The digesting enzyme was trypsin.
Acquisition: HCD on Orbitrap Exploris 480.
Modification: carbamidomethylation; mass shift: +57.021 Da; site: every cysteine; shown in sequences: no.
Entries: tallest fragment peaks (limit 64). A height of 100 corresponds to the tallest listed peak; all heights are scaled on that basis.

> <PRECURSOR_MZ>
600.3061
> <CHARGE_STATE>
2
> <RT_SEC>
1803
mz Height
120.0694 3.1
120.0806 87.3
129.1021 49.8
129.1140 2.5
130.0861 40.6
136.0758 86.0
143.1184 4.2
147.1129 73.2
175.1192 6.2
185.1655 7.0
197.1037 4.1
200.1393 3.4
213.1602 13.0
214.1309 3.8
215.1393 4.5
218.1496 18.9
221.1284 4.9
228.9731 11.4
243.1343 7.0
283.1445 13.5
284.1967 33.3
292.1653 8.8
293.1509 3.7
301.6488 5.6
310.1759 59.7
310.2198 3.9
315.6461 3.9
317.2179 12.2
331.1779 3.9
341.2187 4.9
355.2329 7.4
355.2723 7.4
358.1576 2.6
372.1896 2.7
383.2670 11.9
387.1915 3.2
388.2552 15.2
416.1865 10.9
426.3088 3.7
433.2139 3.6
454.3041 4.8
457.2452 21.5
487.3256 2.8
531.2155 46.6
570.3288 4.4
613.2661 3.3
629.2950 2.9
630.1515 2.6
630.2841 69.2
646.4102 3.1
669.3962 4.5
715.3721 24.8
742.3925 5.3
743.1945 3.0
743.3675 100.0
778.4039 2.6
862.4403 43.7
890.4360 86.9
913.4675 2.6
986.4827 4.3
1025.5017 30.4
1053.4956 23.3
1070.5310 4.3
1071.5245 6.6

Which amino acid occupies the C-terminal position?
Lysine [K].

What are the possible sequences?
GRSDDVIFYK [confident]

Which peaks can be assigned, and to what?
120.0806 → imm. F
129.1021 → y1-H2O
129.1140 → imm. R
130.0861 → y1-NH3
136.0758 → imm. Y
147.1129 → y1
185.1655 → int. VI-CO
197.1037 → b2-NH3
213.1602 → int. VI
214.1309 → b2
292.1653 → y2-H2O
293.1509 → y2-NH3
310.1759 → y2
315.6461 → b6++
372.1896 → b7++
416.1865 → b4
457.2452 → y3
531.2155 → b5
570.3288 → y4
630.2841 → b6
669.3962 → y5
715.3721 → a7
743.3675 → b7
862.4403 → a8
890.4360 → b8
986.4827 → y8
1025.5017 → a9
1053.4956 → b9

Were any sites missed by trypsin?
Missed after R2; count 1.

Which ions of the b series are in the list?
b2, b4, b5, b6, b7, b8 and b9.

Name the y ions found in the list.
y1, y2, y3, y4, y5 and y8.